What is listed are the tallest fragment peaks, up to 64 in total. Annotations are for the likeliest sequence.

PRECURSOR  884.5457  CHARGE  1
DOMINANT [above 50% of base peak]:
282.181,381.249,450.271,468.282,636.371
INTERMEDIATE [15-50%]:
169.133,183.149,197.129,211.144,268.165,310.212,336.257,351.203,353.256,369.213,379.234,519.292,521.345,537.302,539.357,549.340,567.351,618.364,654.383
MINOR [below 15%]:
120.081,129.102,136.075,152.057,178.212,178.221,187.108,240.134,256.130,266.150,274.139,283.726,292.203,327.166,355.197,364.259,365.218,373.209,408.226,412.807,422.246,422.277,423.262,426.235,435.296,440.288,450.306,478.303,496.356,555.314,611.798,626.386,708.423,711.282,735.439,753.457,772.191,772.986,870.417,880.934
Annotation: 169.13 [a2] | 183.15 [int. PL-CO] | 187.11 [int. SV] | 197.13 [b2] | 211.14 [int. PL] | 256.13 [int. SVS-H2O] | 274.14 [int. SVS] | 282.18 [int. PLA] | 310.21 [b3] | 353.26 [a4] | 369.21 [int. PLAS] | 373.21 [int. SVSV] | 381.25 [b4] | 440.29 [a5] | 450.27 [b5-H2O] | 468.28 [b5] | 539.36 [a6] | 549.34 [b6-H2O] | 555.31 [int. PLASVS] | 567.35 [b6] | 626.39 [a7] | 636.37 [b7-H2O] | 654.38 [b7] | 735.44 [b8-H2O] | 753.46 [b8]
Match: VPLASVSVI
Chance of being right: 0.95
Calculated monoisotopic mass: 883.5379 Da | Intensity explained: 65% | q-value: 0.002 | From protein: Glucose-6-phosphatase catalytic subunit 1 (G6PC1, P35575) | Organism: Homo sapiens | Precursor neutral mass: 883.538 Da | Order not shown by the fragments: V1-P2

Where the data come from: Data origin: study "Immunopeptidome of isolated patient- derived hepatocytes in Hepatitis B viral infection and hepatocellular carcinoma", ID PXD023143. Sample origin: Homo sapiens. The sample: extract: HLA-I bound peptides (immunoprecipitation). The peptides were analyzed without enzymatic digestion. Precursors were fragmented using HCD; instrument: Orbitrap Fusion Lumos.